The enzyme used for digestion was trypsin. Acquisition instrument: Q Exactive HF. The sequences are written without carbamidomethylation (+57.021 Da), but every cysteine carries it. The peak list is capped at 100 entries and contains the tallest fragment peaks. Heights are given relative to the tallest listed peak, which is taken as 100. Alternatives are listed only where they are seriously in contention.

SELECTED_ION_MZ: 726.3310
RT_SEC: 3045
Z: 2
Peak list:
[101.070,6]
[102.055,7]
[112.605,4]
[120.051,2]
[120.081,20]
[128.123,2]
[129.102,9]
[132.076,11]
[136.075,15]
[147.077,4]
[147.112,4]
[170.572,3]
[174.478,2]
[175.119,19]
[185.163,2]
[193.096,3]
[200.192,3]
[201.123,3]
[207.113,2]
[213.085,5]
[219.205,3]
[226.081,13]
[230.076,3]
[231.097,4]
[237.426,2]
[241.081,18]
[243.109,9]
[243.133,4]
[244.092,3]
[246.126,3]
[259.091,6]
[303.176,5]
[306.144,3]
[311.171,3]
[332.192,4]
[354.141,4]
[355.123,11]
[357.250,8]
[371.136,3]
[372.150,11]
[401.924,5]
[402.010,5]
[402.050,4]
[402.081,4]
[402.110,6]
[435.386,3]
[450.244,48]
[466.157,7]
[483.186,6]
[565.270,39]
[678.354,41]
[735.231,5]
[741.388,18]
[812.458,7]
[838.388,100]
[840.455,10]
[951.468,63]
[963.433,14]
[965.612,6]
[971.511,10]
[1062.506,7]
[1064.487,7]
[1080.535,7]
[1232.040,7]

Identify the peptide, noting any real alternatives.
EENQLCIDFQR
ID confidence: almost certain
Alternatives: none close

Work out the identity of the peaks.
ion	m/z
immonium Q	101.070
a1	102.055
immonium F	120.081
y1	175.119
EN-18 internal	226.081
a2	231.097
b2-18	241.081
NQ internal	243.109
EN internal	244.092
b2	259.091
y2	303.176
ENQ-18 internal	354.141
b3-18	355.123
ENQ internal	372.150
y3	450.244
b4-18	483.186
y4	565.270
y5	678.354
y6	838.388
y7	951.468
y8-17	1062.506

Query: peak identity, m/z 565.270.
It is y4 at m/z 565.270: the last 4 residues (DFQR), charge 1+.